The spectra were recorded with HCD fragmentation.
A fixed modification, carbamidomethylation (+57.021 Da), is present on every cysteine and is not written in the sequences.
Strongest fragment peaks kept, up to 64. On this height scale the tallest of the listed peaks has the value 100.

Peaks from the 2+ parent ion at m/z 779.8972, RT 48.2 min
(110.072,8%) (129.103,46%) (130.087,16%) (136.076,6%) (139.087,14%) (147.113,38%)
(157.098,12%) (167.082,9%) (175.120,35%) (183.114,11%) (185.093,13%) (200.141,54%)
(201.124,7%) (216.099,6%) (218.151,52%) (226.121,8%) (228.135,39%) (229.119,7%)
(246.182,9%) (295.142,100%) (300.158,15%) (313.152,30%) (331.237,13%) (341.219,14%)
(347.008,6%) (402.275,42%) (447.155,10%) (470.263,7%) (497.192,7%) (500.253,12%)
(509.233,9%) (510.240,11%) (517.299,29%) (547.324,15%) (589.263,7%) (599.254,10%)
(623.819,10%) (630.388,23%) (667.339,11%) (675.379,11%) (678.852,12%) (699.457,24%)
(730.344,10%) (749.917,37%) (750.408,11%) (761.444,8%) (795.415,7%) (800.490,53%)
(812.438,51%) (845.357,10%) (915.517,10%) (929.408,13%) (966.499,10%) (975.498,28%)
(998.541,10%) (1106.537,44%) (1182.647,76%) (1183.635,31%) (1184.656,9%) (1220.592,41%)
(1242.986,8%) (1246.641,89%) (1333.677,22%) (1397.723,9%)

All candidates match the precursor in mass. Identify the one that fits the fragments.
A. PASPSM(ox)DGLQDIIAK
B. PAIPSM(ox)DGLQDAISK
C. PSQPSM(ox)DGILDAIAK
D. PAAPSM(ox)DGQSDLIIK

C

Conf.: near certain
What each peak is:
mz,ion
147.113,y1+
218.151,y2+
331.237,y3+
402.275,y4+
517.299,y5+
630.388,y6+
800.490,y8+
915.517,y9+
1246.641,y12+
623.819,y12++
185.093,b2+
313.152,b3+
929.408,b9+
129.103,y1-H2O+
130.087,y1-NH3+
200.141,y2-H2O+
201.124,y2-NH3+
1182.647,y12-CH4SO+
678.852,y13-H2O++
1397.723,y14-CH4SO+
167.082,b2-H2O+
295.142,b3-H2O+
157.098,a2+
216.099,int SQ
226.121,int QP
229.119,int LD
300.158,int LDA
447.155,int PSM(ox)D